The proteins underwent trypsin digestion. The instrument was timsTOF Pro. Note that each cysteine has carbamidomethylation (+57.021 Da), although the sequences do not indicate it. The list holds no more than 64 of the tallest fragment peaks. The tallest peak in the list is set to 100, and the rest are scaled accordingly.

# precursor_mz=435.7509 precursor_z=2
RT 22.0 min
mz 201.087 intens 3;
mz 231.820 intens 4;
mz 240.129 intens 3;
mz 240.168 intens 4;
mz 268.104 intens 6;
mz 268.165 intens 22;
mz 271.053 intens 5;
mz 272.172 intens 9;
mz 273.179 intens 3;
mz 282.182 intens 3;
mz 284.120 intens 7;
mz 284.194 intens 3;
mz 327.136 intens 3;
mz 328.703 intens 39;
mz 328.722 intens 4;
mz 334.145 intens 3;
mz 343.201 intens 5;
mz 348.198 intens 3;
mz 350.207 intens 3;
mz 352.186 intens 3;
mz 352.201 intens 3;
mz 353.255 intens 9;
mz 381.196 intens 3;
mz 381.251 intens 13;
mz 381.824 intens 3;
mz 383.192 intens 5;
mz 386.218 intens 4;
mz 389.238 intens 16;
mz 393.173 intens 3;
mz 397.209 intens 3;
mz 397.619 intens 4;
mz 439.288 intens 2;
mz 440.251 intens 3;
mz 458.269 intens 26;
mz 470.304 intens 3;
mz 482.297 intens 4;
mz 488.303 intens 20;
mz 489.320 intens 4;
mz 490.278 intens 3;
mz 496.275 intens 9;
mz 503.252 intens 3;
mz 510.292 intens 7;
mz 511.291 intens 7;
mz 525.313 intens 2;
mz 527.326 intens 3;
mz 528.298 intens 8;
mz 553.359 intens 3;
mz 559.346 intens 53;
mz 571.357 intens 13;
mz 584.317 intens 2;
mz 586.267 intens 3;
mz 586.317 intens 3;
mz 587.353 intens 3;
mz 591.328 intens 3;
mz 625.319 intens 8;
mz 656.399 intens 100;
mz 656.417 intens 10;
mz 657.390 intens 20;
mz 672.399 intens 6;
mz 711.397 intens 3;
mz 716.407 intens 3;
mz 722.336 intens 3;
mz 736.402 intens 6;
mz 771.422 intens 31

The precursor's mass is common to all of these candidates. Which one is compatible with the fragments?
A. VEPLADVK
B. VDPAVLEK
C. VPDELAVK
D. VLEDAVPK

The answer is VDPAVLEK, option B.

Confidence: 99%
Fragment annotation:
389.24,y3+
488.30,y4+
559.35,y5+
656.40,y6+
328.70,y6++
771.42,y7+
386.22,y7++
383.19,b4+
470.30,y4-H2O+
268.17,internal PAV
381.25,internal PAVL
510.29,internal PAVLE